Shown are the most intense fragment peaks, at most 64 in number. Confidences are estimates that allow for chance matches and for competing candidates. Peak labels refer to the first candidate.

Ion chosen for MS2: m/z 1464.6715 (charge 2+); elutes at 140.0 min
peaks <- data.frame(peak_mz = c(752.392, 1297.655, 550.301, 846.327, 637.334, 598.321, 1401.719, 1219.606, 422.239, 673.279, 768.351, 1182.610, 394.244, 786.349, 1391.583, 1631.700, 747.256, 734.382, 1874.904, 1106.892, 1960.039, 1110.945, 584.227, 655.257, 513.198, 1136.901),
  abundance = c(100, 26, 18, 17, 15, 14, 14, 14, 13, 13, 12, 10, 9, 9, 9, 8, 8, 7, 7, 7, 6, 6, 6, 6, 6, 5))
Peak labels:
mz,ion
752.39,y8
1297.66,y13
550.30,internal-PGPGLQ
637.33,y7-H2O
598.32,y6
422.24,internal-PGPGL
673.28,b8
768.35,b9-H2O
1182.61,y12-H2O
786.35,b9
1631.70,b17
734.38,y8-H2O
584.23,b7-H2O
655.26,b8-H2O
Best candidate: ATEGGGEALPSGSEC[+57.0215]EVPLMGFPGPGLQSP
Estimated confidence: 0.60
Precursor neutral mass: 2927.328 Da

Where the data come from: Sample organism: Homo sapiens. Sample conditions: material: retinal pigment epithelium, organelle-enriched fraction; clinical group: early AMD (Minnesota Grading System stage 2). Protease for the digest: trypsin. Recorded on Orbitrap Fusion Lumos.